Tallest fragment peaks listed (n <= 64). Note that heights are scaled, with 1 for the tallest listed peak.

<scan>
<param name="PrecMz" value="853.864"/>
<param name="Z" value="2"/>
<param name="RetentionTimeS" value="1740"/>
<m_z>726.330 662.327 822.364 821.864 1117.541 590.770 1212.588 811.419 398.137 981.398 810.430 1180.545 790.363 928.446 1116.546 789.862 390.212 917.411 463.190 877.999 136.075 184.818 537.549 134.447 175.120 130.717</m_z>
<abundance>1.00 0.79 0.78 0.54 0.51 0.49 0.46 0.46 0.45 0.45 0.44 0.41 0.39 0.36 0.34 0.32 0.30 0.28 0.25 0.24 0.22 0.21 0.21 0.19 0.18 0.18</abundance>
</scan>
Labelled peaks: 175.120 = y_1 +R | 726.330 = y_6 | 1180.545 = y_10 | 590.770 = y_10^2+ | 398.137 = b_3 +M[Oxidation]SY | 981.398 = b_8 | 662.327 = y_6-64 | 1116.546 = y_10-64 | 821.864 = precursor-64^2+ | 136.075 = immonium Y | 822.364 = precursor-64^2+ isotope
Best hit: M[Oxidation]SYEPNKDPYGSM[Oxidation]R
Reliability: 90%
Mods: oxidation on M1 and oxidation on M13; Elemental formula: C71H107N19O26S2; Calculated monoisotopic mass: 1705.7076 Da; Intensity explained: 54%; Bonds covered: 4 of 13; Source protein: AT-rich interactive domain-containing protein 1A (ARID1A, O14497); Protein's organism: Homo sapiens; Order taken from the database: M1-Y3, P5-D8, P9-M13

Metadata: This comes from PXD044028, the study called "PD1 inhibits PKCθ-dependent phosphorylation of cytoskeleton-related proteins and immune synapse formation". This sample is of Homo sapiens origin. The study asks which intracellular pathways PD1 engagement targets in primary human T cells, using phosphoproteomics and PKCθ co-immunoprecipitation. These runs are PKCθ immunoprecipitates from CD4 T cells triggered with TCR-stimulatory beads carrying PDL1 (PD1 triggering) or a control protein (TACI). Sample details: material: primary CD4 T cells; extract: anti-PKCθ immunoprecipitation. Digest: trypsin.